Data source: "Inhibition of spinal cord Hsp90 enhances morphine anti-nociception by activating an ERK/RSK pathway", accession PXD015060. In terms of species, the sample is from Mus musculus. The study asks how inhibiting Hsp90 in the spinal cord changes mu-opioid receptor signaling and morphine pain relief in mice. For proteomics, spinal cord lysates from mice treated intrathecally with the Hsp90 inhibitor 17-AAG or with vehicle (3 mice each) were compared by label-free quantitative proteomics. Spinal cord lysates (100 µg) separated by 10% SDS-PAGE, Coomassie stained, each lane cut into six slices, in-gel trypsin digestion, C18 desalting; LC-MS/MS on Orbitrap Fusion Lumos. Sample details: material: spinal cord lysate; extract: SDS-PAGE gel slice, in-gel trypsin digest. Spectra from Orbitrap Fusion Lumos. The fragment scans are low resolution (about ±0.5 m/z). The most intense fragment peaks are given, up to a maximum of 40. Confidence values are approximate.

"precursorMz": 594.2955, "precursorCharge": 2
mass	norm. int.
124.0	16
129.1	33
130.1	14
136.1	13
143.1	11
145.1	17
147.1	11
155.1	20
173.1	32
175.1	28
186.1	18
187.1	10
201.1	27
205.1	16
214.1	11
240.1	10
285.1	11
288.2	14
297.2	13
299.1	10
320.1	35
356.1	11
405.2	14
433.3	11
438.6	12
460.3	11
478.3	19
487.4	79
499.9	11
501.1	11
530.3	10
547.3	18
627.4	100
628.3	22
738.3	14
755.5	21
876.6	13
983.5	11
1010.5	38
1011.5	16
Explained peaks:
175.1	y1
205.1	b2
288.2	y2
320.1	b3
405.2	a4
433.3	b4
530.3	y5
627.4	y6
628.3	y6 iso1
755.5	y7
983.5	y9
Possible sequences: {"GM(ox)DLQPGNALR": "secure"}
Mods: oxidation on M2; Calculated monoisotopic mass: 1186.5765 Da; Mass error: -0.0 ppm; Explained intensity: 35%; Backbone bonds with an ion: 7 of 10; Organism: Mus musculus